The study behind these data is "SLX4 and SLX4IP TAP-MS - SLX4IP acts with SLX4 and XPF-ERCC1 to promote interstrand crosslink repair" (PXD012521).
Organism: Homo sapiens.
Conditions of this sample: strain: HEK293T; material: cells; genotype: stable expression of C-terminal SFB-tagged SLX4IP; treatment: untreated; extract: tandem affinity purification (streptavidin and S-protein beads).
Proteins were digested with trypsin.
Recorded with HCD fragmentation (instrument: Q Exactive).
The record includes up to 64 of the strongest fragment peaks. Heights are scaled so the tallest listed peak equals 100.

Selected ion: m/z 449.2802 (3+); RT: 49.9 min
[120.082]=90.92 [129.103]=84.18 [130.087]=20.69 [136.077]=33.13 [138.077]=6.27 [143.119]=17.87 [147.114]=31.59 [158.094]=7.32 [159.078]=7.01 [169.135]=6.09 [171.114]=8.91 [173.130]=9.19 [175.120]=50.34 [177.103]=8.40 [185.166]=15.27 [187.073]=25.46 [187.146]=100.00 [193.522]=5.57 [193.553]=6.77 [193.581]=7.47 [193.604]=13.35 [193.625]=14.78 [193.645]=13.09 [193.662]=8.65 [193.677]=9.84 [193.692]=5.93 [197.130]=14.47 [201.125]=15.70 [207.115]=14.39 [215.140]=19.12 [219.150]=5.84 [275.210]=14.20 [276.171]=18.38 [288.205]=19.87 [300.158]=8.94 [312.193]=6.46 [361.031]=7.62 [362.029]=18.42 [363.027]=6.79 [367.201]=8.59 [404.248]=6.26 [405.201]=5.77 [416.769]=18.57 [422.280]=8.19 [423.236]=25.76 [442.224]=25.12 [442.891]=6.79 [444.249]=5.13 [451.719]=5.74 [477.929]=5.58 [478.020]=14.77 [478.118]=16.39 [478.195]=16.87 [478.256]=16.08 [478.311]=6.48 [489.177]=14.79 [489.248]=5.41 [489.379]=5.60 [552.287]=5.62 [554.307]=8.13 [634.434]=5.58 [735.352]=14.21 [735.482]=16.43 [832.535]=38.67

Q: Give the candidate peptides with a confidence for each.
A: TLGEIPTLVFKK (prob. 99%)

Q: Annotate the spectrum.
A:
  187.146 a2
  120.082 imm F
  129.103 y1-H2O
  832.535 y7
  147.114 y1
  130.087 y1-NH3
  215.140 b2
  416.769 y7++
  735.482 y6
  197.130 b2-H2O
  275.210 y2
  300.158 internal LGE
  422.280 y3
  312.193 internal IPT
  634.434 y5

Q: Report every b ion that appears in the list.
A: b2.

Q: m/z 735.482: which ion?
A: m/z 735.482 represents y6, namely the last 6 residues (TLVFKK), charge 1+.